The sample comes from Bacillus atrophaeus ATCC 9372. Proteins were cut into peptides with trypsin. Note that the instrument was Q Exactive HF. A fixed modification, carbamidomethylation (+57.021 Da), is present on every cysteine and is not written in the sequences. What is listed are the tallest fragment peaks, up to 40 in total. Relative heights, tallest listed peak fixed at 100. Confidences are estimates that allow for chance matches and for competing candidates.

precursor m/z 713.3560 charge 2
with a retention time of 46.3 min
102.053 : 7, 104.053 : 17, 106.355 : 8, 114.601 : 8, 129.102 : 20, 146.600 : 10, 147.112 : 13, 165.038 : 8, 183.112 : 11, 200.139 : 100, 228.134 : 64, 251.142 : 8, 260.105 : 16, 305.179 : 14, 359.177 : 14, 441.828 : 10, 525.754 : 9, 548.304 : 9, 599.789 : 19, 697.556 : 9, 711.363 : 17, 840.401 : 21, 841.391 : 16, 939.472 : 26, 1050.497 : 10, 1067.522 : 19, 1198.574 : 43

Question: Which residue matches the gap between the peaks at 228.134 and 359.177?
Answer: The spacing comes out at 131.043. That corresponds to methionine (M), residue mass 131.040.

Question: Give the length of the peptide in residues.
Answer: The peptide has 12 residues.

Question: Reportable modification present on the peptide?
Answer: No, none to report.

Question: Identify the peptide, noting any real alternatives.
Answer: NIMQVEYKDGTK (99%)

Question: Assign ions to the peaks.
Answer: 147.112: y_1 | 305.179: y_3 | 548.304: y_5 | 711.363: y_6 | 840.401: y_7 | 939.472: y_8 | 1067.522: y_9 | 1198.574: y_10 | 599.789: y_10^2 | 228.134: b_2 | 359.177: b_3 | 129.102: y_1-18 | 1050.497: y_9-17 | 525.754: y_9-17^2 | 200.139: a_2 | 260.105: int MQ | 102.053: imm. E | 104.053: imm. M

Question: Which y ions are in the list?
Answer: y1, y3, y5, y6, y7, y8, y9 and y10.